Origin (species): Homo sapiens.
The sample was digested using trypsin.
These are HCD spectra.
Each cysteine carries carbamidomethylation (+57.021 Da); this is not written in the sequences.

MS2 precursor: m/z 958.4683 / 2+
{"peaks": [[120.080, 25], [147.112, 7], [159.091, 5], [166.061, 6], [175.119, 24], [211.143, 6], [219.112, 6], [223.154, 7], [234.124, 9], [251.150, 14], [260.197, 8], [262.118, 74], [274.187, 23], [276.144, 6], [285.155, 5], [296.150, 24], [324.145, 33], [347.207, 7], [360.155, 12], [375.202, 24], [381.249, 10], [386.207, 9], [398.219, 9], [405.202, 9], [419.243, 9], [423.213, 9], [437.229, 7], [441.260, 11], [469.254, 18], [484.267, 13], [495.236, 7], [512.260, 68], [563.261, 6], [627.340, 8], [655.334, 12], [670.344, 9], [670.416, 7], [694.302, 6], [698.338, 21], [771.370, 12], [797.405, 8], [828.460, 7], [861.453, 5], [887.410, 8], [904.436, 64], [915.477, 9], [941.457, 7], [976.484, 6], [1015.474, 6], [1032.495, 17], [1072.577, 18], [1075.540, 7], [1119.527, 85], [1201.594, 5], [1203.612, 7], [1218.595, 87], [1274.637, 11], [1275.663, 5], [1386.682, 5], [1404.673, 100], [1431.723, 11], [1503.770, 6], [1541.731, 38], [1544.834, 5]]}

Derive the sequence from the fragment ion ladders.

The precursor, m/z 958.4683 with charge state 2+, has neutral mass 1914.922 Da.

The y series goes from the C-terminus, and its starting value is water plus a proton (19.018):
y1 175.119: +156.101 = R
y2 274.187: +99.068 = V
y4 563.261: +289.074 = tentatively C(+57.02) + E, order unknown
y5 694.302: +131.041 = M
y7 904.436: +210.134 = tentatively L/I + P, order unknown
y8 1032.495: +128.059 = Q
y9 1119.527: +87.032 = S
y10 1218.595: +99.068 = V
y11 1404.673: +186.078 = W
y12 1541.731: +137.058 = H
End of the y ladder to MH+: 374.20 = a gap, not read here

From the N-terminus, the b series, with one proton (1.007) as its origin:
b2 262.118: +261.111 = tentatively F + N, order unknown
b3 375.202: +113.084 = L/I
b4 512.260: +137.058 = H
b5 698.338: +186.078 = W
b6 797.405: +99.067 = V

Reading, N- to C-terminus: (261.111 Da)LHWVSQ(210.134 Da)M(289.074 Da)VR (unresolved stretches are given as masses). Any L could be I.

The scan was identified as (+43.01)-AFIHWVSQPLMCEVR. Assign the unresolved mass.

Gap 261.111 -> (+43.01)-AF (261.111)
Gap 210.134 -> PL (210.137)
Gap 289.074 -> C(+57.02)E (289.073)
Its calculated mass is 1914.923 Da, and the precursor gives 1914.922.

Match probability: 99%
Interpreted peaks: 120.080: Imm-F, 159.091: Imm-W, 175.119: y1, 211.143: internal PL, 223.154: internal IH-CO, 234.124: a2, 251.150: internal IH, 262.118: b2, 274.187: y2, 296.150: internal HW-CO, 324.145: internal HW, 347.207: a3, 375.202: b3, 386.207: y3-NH3, 398.219: internal FIH, 423.213: internal HWV, 437.229: internal IHW, 484.267: a4, 512.260: b4, 563.261: y4, 670.344: a5, 694.302: y5, 698.338: b5, 771.370: y12^2, 797.405: b6, 887.410: y7-NH3, 904.436: y7, 1015.474: y8-NH3, 1032.495: y8, 1119.527: y9, 1218.595: y10, 1404.673: y11, 1541.731: y12